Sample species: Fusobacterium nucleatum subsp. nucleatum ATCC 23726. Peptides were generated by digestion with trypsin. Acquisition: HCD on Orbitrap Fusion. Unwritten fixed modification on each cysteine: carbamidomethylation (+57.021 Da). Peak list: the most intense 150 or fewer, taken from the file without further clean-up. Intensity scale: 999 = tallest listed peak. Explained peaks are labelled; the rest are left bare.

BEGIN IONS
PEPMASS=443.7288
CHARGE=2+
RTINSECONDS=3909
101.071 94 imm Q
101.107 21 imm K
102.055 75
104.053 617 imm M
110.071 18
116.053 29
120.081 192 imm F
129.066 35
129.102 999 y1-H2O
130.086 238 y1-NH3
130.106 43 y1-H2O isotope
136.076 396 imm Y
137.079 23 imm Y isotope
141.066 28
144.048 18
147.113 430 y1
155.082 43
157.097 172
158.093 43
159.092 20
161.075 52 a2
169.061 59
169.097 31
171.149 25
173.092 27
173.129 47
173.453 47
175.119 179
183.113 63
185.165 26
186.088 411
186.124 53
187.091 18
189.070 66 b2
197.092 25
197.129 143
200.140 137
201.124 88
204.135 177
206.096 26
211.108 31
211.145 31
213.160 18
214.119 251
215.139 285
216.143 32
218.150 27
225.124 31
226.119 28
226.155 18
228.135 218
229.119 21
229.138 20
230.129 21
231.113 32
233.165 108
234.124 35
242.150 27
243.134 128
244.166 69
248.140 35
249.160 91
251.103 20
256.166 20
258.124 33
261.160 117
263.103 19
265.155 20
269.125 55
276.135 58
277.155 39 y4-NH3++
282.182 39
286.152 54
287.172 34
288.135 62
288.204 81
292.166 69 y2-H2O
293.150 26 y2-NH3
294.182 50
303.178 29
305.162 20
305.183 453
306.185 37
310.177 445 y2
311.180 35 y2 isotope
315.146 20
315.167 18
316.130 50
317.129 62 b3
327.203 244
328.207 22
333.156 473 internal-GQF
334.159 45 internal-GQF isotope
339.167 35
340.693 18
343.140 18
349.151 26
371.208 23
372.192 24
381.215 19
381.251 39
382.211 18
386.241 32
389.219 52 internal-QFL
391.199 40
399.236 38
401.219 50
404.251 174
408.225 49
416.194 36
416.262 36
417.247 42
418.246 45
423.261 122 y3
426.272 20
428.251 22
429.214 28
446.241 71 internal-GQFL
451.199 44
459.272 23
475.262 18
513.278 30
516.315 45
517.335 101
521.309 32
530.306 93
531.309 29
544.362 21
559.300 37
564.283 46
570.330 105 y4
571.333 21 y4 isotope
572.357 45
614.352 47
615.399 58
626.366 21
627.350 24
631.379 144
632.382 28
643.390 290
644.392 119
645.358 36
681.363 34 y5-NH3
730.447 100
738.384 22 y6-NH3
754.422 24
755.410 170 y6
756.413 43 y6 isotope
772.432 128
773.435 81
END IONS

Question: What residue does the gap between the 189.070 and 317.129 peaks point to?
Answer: The gap equals 128.059 and corresponds to glutamine (Q), which has a residue mass of 128.059.

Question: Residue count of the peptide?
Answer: It contains 7 residues.

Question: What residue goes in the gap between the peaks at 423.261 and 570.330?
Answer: The residue matching the gap of 147.069 is phenylalanine (F), residue mass 147.068.

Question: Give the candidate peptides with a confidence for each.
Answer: MGQFLYK (firm)
Probable second peptide in the scan: GVVNLVTGK/2 at m/z 443.77, with 157.10 b2, 204.14 y2, 256.17 b3, 305.18 y3, 404.25 y4, 517.34 y5, 631.38 y6, 730.45 y7